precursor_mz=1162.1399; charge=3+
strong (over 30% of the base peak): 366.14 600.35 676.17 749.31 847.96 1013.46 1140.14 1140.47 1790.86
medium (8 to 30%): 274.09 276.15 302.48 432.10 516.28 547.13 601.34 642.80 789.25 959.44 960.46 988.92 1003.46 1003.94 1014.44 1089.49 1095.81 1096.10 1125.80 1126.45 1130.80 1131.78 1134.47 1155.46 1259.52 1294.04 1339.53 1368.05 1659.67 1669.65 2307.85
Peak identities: y2 +EK (276.15), y6 (749.31), y8 +PL (959.44), y17^2 (1003.46), y19^2 +GD (1089.49), b28^2 (1669.65), y10-NH3^2 (642.80)
Suggested sequence: C[+57.0215]N[+0.9840]M[+15.9949]GYEYSERGDAVC[+57.0215]TESGWRPLPSC[+57.0215]EEK
Estimated confidence: 40%
Other contenders: C[+57.0215]NM[+15.9949]GYEYSER[+0.9840]GDAVC[+57.0215]TESGWRPLPSC[+57.0215]EEK 5%
The fragments leave the site open.
Neutral mass: 3483.398 Da

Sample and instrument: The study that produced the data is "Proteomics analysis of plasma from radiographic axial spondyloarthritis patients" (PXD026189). The specimen is from Homo sapiens. The protein sample was treated with trypsin for digestion. Recorded on Q Exactive HF.